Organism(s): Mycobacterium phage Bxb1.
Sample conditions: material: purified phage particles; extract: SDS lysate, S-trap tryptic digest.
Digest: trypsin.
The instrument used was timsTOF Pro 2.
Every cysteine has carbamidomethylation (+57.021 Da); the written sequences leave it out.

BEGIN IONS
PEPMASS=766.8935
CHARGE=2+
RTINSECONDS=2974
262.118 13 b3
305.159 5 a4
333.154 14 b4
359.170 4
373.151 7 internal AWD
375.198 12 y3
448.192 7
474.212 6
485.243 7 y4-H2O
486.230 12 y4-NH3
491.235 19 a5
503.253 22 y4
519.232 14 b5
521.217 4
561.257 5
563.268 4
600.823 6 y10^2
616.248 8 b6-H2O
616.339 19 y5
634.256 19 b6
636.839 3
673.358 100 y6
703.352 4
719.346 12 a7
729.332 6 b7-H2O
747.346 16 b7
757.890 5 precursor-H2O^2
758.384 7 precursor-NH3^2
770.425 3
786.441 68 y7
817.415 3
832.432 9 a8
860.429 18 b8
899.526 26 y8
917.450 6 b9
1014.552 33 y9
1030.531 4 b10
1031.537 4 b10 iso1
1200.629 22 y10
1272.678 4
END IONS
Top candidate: GGFAWDILGIQNNK
Probability correct: 99%
Alternative assignments: -
Modified residues: none
Elemental formula: C70H105N19O20
Calculated monoisotopic mass: 1531.7783 Da
Share of listed intensity explained: 92%
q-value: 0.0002
From protein: Minor tail protein (29, Q9B092)
Position in protein: 208-221
Taxon: Mycobacterium phage